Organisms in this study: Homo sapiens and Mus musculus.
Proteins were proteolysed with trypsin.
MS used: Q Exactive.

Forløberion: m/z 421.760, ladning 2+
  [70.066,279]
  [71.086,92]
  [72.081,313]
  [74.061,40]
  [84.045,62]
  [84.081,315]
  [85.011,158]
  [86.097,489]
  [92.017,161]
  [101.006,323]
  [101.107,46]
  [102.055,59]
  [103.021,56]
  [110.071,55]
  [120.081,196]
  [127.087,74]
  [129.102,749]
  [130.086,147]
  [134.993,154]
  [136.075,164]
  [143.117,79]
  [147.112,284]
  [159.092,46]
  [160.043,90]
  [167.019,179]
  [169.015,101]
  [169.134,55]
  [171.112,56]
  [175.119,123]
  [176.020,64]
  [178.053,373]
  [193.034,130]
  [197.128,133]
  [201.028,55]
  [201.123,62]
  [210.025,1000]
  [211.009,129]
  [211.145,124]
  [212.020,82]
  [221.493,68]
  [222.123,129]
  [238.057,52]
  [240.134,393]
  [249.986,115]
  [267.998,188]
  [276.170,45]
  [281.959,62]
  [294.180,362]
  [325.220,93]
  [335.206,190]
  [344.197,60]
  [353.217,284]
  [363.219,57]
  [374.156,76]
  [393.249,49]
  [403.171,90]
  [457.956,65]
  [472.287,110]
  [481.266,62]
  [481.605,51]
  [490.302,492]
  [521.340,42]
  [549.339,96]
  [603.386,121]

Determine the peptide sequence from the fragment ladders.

The precursor at m/z 421.760, charge 2+, has a neutral mass of 841.505 Da.

We read the y series from the C-terminus, starting from water plus a proton (19.018):
y1 147.112: +128.094 = K
y2 294.180: +147.068 = F
y3 393.249: +99.069 = V
y4 490.302: +97.053 = P
y5 603.386: +113.084 = L/I
From the last y ion up to MH+: 239.13 = a gap, not read here

The b ladder begins at 1.007 (a proton) and is read from the N-terminus:
b(n) 240.134: +239.127 = a gap, not read here
b(n) 353.217: +113.083 = L/I
b(n) 549.339: +196.122 = a gap (could be P + V, in either order)
Beyond the last b ion, up to the whole peptide (MH+, less water): 275.16 = a gap (could be F + K, in either order)

Reading, N- to C-terminus: (239.127 Da)LPVFK (unresolved stretches are given as masses). Leu and Ile weigh the same, so both are written L.

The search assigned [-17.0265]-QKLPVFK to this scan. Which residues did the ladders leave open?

- [-17.0265]-QK: calculated 239.127, observed 239.127
Its calculated mass is 841.506 Da, and the precursor gives 841.505.

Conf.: almost certain, 99%
Assignments: imm(P) 70.07 | imm(V) 72.08 | a1 84.05 | imm(K-NH3) 84.08 | imm(L/I) 86.10 | imm(K) 101.11 | imm(F) 120.08 | y1-H2O 129.10 | y1-NH3 130.09 | y1 147.11 | b2-H2O 222.12 | b2 240.13 | y2-H2O 276.17 | y2 294.18 | a3 325.22 | b3-H2O 335.21 | internal PVF 344.20 | b3 353.22 | y3 393.25 | y4 490.30 | a5 521.34 | b5 549.34 | y5 603.39